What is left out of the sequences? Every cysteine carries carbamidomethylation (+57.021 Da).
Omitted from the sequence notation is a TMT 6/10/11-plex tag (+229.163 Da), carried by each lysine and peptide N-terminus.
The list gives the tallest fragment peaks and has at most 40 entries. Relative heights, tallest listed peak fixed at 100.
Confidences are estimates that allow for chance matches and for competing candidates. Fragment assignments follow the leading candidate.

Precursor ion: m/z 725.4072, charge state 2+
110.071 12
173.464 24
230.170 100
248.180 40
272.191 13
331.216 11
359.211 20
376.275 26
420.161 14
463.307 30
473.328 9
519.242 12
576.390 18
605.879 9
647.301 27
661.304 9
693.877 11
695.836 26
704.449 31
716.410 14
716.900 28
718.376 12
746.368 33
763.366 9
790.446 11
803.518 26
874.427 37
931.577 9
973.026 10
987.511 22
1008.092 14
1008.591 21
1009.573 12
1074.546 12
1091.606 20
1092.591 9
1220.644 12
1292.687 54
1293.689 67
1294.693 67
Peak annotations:
m/z 376.28: y1
m/z 463.31: y2
m/z 576.39: y3
m/z 704.45: y4
m/z 803.52: y5
m/z 931.58: y6
m/z 1091.61: y7
m/z 359.21: b1
m/z 519.24: b2
m/z 647.30: b3
m/z 746.37: b4
m/z 874.43: b5
m/z 987.51: b6
m/z 1074.55: b7
m/z 331.22: a1
m/z 718.38: a4
m/z 716.41: precursor-H2O++
m/z 716.90: precursor-NH3++
m/z 230.17: cleaved tag
Peptide matches:
1. ECQVQISK [0.99]
Elemental formula: C56[13C]8H110N14[15N]2O19S | Monoisotopic mass: 1448.8063 Da | Precursor mass error: -4.4 ppm | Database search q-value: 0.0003 | Source protein: Putative vacuolar protein sorting-associated protein (CTHT_0023300, G0S4R9) | Residues: 915-922 | Organism: Chaetomium thermophilum | Measured neutral mass: 1448.800 Da | Order not fixed by the main ion series: none

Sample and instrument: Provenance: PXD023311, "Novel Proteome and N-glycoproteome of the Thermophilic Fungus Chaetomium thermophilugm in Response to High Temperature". The sample material stems from Thermochaetoides thermophila. Recorded for this sample: strain: CGMCC 3.17990; material: mycelium; medium: CCM medium; time: 3 days growth; temperature: 30, 50 and 55 °C mixed in one TMT set; fraction: 1. The protease used was trypsin. Instrument and fragmentation method: Q Exactive Plus, HCD.